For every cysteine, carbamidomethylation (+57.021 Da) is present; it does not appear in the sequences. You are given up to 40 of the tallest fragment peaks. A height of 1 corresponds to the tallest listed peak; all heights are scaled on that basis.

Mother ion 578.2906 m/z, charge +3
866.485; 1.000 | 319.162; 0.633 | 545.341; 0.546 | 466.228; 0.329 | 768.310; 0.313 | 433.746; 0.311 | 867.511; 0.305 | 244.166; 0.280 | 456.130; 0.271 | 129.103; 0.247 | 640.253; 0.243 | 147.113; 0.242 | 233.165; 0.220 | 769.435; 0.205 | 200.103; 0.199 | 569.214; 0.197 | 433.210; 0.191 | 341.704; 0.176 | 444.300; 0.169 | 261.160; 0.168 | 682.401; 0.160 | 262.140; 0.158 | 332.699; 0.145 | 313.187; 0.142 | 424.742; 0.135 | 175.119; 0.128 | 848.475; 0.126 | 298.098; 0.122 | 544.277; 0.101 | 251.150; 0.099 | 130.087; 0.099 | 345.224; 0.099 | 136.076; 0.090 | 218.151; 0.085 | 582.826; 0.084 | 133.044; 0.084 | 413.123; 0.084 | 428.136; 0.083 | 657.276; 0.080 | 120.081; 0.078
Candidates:
- [Carbamyl]-DCHLAQVPSHTVVAR (very likely, 85%)
Modifications: carbamylation on the N-terminus
Molecular formula: C72H117N25O23S
Calculated monoisotopic mass: 1731.8475 Da
Mass error: +1.4 ppm
Backbone bonds with an ion: 10 of 14
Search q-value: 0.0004
Protein match: Serotransferrin (TF, P02787)
Protein's organism: Homo sapiens
Measured neutral mass: 1731.850 Da
Marked peaks:
ion	m/z
Imm-C(cam)	133.044
y1	175.119
internal AQ	200.103
internal HL	251.150
internal CH	298.098
internal LAQ	313.187
y6-H2O++	332.699
y6++	341.704
y3	345.224
y8-H2O++	424.742
a3	428.136
y8++	433.746
b3	456.130
y5	545.341
b4	569.214
y11++	582.826
b5	640.253
y6	682.401
b6	768.310
y7	769.435
y8-H2O	848.475
y8	866.485

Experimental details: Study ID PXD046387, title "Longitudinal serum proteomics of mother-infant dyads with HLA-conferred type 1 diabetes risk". Species of origin: Homo sapiens. Conditions of this sample: material: cord blood serum; clinical group: HLA-conferred type 1 diabetes risk; time: birth. The peptides come from proteins digested with trypsin. Peptides were fragmented with HCD and the spectra were recorded on Q Exactive HF.